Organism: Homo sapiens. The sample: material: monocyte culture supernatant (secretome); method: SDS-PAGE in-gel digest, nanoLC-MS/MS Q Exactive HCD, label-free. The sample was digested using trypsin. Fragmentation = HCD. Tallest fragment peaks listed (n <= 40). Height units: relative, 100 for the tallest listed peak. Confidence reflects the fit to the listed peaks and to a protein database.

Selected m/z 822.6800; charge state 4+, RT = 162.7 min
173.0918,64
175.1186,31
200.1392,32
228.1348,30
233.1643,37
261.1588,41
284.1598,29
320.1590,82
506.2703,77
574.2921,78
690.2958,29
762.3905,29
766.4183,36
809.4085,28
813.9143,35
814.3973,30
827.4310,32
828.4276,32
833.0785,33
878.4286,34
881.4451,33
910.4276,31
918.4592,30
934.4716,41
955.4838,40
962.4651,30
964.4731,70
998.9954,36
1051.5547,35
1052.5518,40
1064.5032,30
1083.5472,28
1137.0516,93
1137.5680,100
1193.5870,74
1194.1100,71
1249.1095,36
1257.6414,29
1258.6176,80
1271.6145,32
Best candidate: TAFLLNIQLFEELQELLTHDTKDQSPSR picked at isotope +1
Assignment confidence: very likely
PTMs: none; Chemical formula: C146H232N38O48; Monoisotopic mass: 3285.6881 Da; Share of listed intensity explained: 34%; Cleavages seen: 10 of 27; Protein's organism: Homo sapiens; Order not fixed by the main ion series: T1-A2, L4-Q8, F10-E11, L13-Q14, E15-D20, T21-D23, Q24-S27
Peak annotations:
1137.0516,y19(2+)
320.1590,b3
574.2921,y5
1193.5870,y20(2+)
173.0918,b2
934.4716,y16(2+)
998.9954,y17(2+)
1249.1095,y21-NH3(2+)
813.9143,y14(2+)
175.1186,y1
918.4592,y8